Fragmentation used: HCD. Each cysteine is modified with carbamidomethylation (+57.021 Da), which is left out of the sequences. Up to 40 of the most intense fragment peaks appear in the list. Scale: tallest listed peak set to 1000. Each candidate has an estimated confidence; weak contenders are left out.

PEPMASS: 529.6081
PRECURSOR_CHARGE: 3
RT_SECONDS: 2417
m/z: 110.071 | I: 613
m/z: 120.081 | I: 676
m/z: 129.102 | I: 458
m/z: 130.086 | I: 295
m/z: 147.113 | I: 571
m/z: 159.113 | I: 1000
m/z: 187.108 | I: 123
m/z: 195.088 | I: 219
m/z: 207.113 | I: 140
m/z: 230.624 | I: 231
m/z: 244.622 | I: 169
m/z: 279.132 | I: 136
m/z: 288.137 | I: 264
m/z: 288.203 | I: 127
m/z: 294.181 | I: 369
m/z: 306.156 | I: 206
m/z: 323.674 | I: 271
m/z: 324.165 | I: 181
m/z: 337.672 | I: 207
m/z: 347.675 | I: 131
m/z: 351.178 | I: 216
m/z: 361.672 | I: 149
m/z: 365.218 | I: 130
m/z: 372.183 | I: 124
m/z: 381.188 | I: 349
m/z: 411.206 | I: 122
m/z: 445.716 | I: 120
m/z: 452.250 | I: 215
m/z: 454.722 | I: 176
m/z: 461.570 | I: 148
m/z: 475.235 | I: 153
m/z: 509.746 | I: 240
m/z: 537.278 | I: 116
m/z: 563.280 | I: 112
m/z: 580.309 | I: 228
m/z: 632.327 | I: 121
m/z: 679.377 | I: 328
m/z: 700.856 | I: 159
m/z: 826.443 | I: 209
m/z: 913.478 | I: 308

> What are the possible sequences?
SVHGVGHSFVQSAFK [99%]

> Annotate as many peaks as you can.
- 110.071: immonium H
- 120.081: immonium F
- 129.102: y1-H2O
- 130.086: y1-NH3
- 147.113: y1
- 159.113: a2
- 187.108: b2
- 195.088: internal HG
- 294.181: y2
- 306.156: b3-H2O
- 324.165: b3
- 337.672: b7 2+
- 351.178: internal HGVG
- 365.218: y3
- 372.183: b8-H2O 2+
- 381.188: b4
- 445.716: b9-H2O 2+
- 452.250: y4
- 454.722: b9 2+
- 537.278: b6
- 563.280: y5-NH3
- 580.309: y5
- 632.327: y12 2+
- 679.377: y6
- 700.856: y13 2+
- 826.443: y7
- 913.478: y8

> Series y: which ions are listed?
y1, y2, y3, y4, y5, y6, y7, y8, y12 and y13.